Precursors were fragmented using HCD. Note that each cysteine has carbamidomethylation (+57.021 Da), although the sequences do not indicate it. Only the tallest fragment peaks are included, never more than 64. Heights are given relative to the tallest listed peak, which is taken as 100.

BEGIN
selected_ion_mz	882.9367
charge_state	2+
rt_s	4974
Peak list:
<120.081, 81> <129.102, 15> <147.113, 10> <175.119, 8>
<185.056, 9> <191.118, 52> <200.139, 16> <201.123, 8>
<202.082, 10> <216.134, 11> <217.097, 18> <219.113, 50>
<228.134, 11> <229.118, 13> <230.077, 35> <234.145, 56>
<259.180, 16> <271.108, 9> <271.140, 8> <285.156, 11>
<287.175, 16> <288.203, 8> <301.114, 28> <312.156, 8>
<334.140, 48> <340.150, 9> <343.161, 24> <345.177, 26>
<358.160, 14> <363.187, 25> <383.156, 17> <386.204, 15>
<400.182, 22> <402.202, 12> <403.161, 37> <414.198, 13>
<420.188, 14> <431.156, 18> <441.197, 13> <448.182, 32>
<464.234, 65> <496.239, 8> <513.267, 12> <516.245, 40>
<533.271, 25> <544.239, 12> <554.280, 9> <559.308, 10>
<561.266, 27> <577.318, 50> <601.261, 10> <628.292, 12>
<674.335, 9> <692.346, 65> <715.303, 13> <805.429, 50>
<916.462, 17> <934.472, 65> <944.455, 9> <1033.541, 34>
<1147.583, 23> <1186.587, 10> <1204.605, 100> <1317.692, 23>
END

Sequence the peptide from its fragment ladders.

Charge 2+ and m/z 882.9367 put the neutral mass of the precursor at 1763.859 Da.

Reading from the C-terminal end, the y series starts at water plus a proton (19.018):
y1 147.113: +128.095 = K
y2 234.145: +87.032 = S
y3 363.187: +129.042 = E
y4 464.234: +101.047 = T
y5 577.318: +113.084 = L/I
y6 692.346: +115.028 = D
y7 805.429: +113.083 = L/I
y8 934.472: +129.043 = E
y9 1033.541: +99.069 = V
y10 1147.583: +114.042 = N
y11 1204.605: +57.022 = G
y12 1317.692: +113.087 = L/I
The last y ion falls 447.17 short of MH+, which corresponds to an unassigned stretch

b series, reading in from the N-terminus, initial value a proton (1.007):
b2 219.113: +218.106 = a gap, perhaps A + F
b3 334.140: +115.027 = D
b4 448.182: +114.042 = N
b5 561.266: +113.084 = L/I

Result: [218.106 Da]DNLGNVELDLTESK, incomplete where a mass is shown. Read L as L or I.

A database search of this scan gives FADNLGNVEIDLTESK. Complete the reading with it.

The gap of 218.106 is FA, calculated 218.106.
Whole peptide: calculated 1763.858 Da, measured 1763.859.

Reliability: 99%
Identified fragments:
mz,ion
120.081,immonium F
129.102,y1-H2O+
147.113,y1+
191.118,a2+
200.139,int NL-CO
201.123,int VE-CO
202.082,int DN-CO
216.134,y2-H2O+
219.113,b2+
228.134,int NL
229.118,int VE
230.077,int DN
234.145,y2+
271.140,int GNV
285.156,int NLG
301.114,int ADN
334.140,b3+
340.150,int EID-H2O
343.161,int DNL
345.177,y3-H2O+
358.160,int EID
363.187,y3+
400.182,int DNLG
414.198,int ADNL
420.188,a4+
431.156,b4-NH3+
448.182,b4+
464.234,y4+
533.271,a5+
544.239,b5-NH3+
559.308,y5-H2O+
561.266,b5+
577.318,y5+
601.261,b6-NH3+
674.335,y6-H2O+
692.346,y6+
715.303,b7-NH3+
805.429,y7+
916.462,y8-H2O+
934.472,y8+
1033.541,y9+
1147.583,y10+
1186.587,y11-H2O+
1204.605,y11+
1317.692,y12+